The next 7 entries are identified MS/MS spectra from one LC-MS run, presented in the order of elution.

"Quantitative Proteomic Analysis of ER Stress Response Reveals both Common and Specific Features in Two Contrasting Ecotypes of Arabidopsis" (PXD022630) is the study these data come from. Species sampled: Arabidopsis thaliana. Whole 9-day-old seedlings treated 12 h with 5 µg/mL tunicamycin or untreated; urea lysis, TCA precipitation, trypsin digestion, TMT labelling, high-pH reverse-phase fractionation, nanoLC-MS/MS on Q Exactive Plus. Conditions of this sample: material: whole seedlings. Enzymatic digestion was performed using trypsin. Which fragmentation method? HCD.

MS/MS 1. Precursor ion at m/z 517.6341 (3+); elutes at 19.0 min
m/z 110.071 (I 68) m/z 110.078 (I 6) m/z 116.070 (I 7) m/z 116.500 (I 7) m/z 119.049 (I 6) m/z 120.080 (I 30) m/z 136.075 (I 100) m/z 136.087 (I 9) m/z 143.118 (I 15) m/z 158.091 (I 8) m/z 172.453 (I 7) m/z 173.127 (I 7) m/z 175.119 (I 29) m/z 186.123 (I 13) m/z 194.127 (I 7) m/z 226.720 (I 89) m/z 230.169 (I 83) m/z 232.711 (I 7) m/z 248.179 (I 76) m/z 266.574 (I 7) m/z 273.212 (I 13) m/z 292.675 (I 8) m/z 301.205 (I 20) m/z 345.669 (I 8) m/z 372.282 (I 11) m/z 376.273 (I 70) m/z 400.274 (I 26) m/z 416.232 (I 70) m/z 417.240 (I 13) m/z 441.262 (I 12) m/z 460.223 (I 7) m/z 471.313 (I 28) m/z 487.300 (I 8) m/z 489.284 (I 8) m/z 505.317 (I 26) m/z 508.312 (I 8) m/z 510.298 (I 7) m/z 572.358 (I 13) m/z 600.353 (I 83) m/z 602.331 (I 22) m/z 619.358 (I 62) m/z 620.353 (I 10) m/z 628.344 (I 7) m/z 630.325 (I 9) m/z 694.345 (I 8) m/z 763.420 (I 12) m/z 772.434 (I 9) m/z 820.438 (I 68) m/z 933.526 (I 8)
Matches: {"[TMT6plex]-AVAEYGLNQK[TMT6plex]": 0.98}
Formula: C64[13C]8H117N15[15N]2O20
Mass error: -4.2 ppm
Peaks accounted for: imm Y at 136.075 | tag ion at 230.169 | a1 at 273.212 | b1 at 301.205 | a2 at 372.282 | y1 at 376.273 | b2 at 400.274 | b3 at 471.313 | y2-NH3 at 487.300 | a4 at 572.358 | b4 at 600.353 | b5 at 763.420 | b6 at 820.438 | b7 at 933.526

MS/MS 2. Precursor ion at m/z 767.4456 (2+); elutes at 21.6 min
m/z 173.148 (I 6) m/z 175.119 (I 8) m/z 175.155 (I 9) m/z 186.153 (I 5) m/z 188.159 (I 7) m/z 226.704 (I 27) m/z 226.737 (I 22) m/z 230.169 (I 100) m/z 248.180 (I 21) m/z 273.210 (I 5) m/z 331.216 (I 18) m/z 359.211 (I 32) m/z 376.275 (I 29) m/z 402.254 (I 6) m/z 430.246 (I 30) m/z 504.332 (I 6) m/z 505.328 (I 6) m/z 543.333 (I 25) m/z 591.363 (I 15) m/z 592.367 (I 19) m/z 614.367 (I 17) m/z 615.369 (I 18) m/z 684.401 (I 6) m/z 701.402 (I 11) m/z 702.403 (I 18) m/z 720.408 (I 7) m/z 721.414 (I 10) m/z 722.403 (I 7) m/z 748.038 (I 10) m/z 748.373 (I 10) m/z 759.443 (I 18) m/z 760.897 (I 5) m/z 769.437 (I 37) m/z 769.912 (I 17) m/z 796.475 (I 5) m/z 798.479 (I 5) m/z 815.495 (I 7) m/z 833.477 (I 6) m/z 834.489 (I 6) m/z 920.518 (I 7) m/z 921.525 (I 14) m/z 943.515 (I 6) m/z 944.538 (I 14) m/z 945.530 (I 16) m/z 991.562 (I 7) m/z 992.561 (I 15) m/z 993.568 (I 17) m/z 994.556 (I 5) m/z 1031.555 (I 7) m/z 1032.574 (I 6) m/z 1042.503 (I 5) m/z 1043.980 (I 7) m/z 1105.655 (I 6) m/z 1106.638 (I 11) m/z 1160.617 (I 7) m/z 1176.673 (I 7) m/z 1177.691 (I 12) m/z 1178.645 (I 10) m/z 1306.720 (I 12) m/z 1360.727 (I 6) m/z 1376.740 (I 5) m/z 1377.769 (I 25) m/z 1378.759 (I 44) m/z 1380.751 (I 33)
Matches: {"[TMT6plex]-EALASLESQK[TMT6plex]": 0.99}
Formula: C61[13C]8H118N14[15N]2O22
Mass error: -3.2 ppm
Peaks accounted for: tag ion at 230.169 | a1 at 331.216 | b1 at 359.211 | y1 at 376.275 | a2 at 402.254 | b2 at 430.246 | y2 at 504.332 | b3 at 543.333 | y3 at 591.363 | b4 at 614.367 | b5 at 701.402 | y4-H2O at 702.403 | y4 at 720.408 | b6-H2O at 796.475 | y5 at 833.477 | y6 at 920.518 | b7 at 943.515 | y7 at 991.562

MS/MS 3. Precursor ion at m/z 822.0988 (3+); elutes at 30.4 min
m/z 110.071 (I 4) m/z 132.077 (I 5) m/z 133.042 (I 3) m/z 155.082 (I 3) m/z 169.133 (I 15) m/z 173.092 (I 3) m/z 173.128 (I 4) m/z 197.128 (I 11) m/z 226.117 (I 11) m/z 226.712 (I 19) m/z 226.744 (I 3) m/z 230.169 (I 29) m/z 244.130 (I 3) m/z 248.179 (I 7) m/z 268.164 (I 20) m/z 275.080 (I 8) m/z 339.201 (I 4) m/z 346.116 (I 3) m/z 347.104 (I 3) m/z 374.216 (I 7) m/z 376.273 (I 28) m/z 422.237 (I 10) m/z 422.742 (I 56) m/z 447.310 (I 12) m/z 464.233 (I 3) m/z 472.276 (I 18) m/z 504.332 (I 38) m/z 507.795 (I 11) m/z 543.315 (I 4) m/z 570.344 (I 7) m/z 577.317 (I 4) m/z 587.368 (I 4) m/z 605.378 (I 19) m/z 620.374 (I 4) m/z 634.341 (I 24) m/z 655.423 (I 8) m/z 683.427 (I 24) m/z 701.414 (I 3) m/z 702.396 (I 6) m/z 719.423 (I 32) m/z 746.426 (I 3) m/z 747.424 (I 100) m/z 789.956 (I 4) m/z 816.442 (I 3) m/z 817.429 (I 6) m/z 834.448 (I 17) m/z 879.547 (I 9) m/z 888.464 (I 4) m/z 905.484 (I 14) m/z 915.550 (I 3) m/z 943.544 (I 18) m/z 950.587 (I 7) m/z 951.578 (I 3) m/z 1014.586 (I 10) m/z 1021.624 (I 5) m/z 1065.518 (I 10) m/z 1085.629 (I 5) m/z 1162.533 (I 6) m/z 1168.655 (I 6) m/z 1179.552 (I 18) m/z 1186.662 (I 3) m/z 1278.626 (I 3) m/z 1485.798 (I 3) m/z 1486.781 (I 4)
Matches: {"[TMT6plex]-M[Oxidation]SLGLPVAATVNC[Carbamidomethyl]ADNTGAK[TMT6plex]": 0.99}
Formula: C98[13C]8H180N26[15N]2O34S2
Mass error: -4.9 ppm
Peaks accounted for: imm C(cam) at 133.042 | int(AT-H2O) at 155.082 | int(PV-CO) at 169.133 | int(AT) at 173.092 | int(PV) at 197.128 | int(AAT-H2O) at 226.117 | tag ion at 230.169 | int(AAT) at 244.130 | int(GLP) at 268.164 | int(NC[Carbamidomethyl]) at 275.080 | int(PVAA) at 339.201 | int(NC[Carbamidomethyl]A) at 346.116 | int(C[Carbamidomethyl]AD) at 347.104 | y1 at 376.273 | y2 at 447.310 | b2 at 464.233 | y3 at 504.332 | b4-CH4SO at 570.344 | b3 at 577.317 | y4-H2O at 587.368 | y4 at 605.378 | b4 at 634.341 | b5-CH4SO at 683.427 | y5-H2O at 701.414 | y5-NH3 at 702.396 | y5 at 719.423 | b5 at 747.424 | y6-NH3 at 817.429 | y6 at 834.448 | b7-CH4SO at 879.547 | y7-NH3 at 888.464 | y7 at 905.484 | a7 at 915.550 | b7 at 943.544 | b8-CH4SO at 950.587 | b8-CH4SO iso1 at 951.578 | b8 at 1014.586 | b9-CH4SO at 1021.624 | y8 at 1065.518 | y9-NH3 at 1162.533 | b10-H2O at 1168.655 | y9 at 1179.552 | b10 at 1186.662 | y10 at 1278.626

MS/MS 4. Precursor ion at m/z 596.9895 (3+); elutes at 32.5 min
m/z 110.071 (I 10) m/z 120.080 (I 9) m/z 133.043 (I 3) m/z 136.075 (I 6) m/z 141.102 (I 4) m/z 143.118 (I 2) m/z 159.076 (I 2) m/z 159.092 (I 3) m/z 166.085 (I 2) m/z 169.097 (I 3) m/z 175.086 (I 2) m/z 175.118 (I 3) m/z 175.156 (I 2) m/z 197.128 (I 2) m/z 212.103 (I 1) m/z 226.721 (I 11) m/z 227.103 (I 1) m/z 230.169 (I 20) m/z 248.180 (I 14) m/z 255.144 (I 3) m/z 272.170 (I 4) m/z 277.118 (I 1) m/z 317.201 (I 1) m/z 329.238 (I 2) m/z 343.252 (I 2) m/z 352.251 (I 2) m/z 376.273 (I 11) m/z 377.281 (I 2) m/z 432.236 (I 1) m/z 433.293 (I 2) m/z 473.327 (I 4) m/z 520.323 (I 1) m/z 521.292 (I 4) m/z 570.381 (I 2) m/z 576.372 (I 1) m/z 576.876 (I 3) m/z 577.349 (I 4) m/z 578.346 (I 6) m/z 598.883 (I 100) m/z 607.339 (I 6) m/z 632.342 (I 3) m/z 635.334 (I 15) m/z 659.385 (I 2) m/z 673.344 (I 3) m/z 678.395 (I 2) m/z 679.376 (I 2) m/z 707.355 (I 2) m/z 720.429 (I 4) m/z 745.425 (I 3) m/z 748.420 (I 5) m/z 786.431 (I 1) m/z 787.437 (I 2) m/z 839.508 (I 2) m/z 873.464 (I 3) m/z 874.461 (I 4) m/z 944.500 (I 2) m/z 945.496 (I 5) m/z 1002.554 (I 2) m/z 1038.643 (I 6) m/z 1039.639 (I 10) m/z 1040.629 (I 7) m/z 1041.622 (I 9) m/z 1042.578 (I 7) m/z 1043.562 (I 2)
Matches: {"[TMT6plex]-FSGNIPASIC[Carbamidomethyl]QLPR": 0.90}
Formula: C76[13C]4H130N21[15N]O22S
Mass error: -4.9 ppm
Taxon: Arabidopsis thaliana
Peaks accounted for: imm F at 120.080 | imm C(cam) at 133.043 | y1 at 175.118 | tag ion at 230.169 | y2-NH3 at 255.144 | y2 at 272.170 | b3 at 521.292 | a4 at 607.339 | b4 at 635.334 | y5 at 673.344 | a5 at 720.429 | b5 at 748.420 | y6 at 786.431 | y7 at 873.464 | y8 at 944.500

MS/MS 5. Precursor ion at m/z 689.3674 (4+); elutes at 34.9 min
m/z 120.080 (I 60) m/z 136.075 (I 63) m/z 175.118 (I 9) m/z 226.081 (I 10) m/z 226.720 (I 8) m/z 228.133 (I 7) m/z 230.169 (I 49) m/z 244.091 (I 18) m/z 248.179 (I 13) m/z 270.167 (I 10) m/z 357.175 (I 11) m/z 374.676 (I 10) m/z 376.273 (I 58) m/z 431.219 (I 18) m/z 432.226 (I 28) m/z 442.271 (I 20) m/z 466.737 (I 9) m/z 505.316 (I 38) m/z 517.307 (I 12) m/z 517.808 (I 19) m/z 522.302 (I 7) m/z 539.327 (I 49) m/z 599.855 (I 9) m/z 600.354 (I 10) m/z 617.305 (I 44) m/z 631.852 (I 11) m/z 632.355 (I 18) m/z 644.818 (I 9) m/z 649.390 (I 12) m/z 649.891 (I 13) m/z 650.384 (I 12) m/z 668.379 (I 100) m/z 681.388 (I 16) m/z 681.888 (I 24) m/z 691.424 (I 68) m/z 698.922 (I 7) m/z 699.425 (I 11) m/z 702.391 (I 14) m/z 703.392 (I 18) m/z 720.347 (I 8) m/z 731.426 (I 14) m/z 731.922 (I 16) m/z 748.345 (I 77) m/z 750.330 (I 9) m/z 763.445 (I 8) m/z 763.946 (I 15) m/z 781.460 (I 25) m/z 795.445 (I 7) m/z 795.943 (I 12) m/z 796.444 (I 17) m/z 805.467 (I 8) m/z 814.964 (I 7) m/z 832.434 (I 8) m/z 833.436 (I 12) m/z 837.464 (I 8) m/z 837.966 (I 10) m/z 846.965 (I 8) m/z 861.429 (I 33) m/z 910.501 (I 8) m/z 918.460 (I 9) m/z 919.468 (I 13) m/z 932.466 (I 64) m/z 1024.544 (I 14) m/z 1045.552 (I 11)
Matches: {"[TMT6plex]-M[Oxidation]TPTK[TMT6plex]PMVVETFSEYPPLGR": 0.90}
Formula: C119[13C]8H202N26[15N]2O35S2
Mass error: -4.8 ppm
Peaks accounted for: imm F at 120.080 | imm Y at 136.075 | y1 at 175.118 | tag ion at 230.169 | y5(2+) at 270.167 | y4 at 442.271 | b5(2+) at 517.307 | y5-NH3 at 522.302 | y5 at 539.327 | y6 at 702.391 | y15(2+) at 861.429 | y8 at 918.460

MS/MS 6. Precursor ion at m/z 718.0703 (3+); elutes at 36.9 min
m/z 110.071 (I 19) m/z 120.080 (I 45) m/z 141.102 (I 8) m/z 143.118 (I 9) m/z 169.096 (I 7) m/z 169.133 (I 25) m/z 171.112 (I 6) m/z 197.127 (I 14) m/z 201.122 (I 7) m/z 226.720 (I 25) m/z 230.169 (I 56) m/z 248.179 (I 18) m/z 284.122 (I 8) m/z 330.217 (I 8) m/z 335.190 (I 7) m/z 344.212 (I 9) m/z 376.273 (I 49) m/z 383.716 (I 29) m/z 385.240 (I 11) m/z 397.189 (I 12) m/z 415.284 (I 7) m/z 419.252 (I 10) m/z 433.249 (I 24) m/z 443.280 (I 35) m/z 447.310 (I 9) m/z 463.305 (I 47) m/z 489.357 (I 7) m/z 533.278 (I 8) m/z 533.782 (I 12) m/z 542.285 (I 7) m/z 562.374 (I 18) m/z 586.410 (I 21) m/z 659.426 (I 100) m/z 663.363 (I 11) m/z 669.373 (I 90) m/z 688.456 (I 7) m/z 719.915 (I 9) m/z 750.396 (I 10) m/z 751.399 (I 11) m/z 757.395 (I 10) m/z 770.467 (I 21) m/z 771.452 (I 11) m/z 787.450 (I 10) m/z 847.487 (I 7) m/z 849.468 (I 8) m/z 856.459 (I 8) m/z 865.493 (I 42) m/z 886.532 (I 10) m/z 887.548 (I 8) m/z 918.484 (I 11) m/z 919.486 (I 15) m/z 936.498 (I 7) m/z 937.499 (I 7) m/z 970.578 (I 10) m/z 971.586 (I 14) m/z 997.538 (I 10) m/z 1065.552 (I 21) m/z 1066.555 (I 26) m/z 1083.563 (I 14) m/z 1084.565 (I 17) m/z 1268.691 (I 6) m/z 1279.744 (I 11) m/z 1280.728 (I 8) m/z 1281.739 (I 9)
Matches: {"[TMT6plex]-YGVNSVSFVPADTPLK[TMT6plex]": 0.99}
Formula: C94[13C]8H160N20[15N]2O28
Mass error: -4.2 ppm
Peaks accounted for: imm F at 120.080 | tag ion at 230.169 | int(PAD) at 284.122 | y1 at 376.273 | int(VSFV) at 433.249 | y2 at 489.357 | y3 at 586.410 | b4 at 663.363 | b5 at 750.396 | b6 at 849.468 | b7-H2O at 918.484 | b7 at 936.498 | b7 iso1 at 937.499 | y7 at 970.578 | b8-H2O at 1065.552 | b8-H2O iso1 at 1066.555 | b8 at 1083.563 | b8 iso1 at 1084.565

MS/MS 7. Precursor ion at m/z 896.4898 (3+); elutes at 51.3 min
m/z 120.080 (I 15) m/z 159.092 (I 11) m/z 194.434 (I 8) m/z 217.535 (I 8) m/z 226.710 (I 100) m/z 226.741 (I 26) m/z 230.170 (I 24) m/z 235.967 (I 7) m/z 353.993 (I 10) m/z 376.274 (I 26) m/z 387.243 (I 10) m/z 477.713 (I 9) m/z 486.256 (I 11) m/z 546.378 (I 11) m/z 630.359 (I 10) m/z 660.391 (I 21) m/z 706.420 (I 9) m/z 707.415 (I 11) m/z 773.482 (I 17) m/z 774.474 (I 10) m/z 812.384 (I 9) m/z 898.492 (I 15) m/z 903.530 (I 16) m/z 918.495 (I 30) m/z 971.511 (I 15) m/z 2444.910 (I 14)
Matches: {"[TMT6plex]-M[Oxidation]LAVLEQNILWVNPDC[Carbamidomethyl]GLK[TMT6plex]": 0.90}
Formula: C115[13C]8H201N27[15N]2O33S2
Mass error: -4.3 ppm
Peaks accounted for: imm W at 159.092 | tag ion at 230.170 | y1 at 376.274 | y3 at 546.378 | b4 at 660.391 | y4 at 706.420 | b5 at 773.482 | b5 iso1 at 774.474 | y6 at 918.495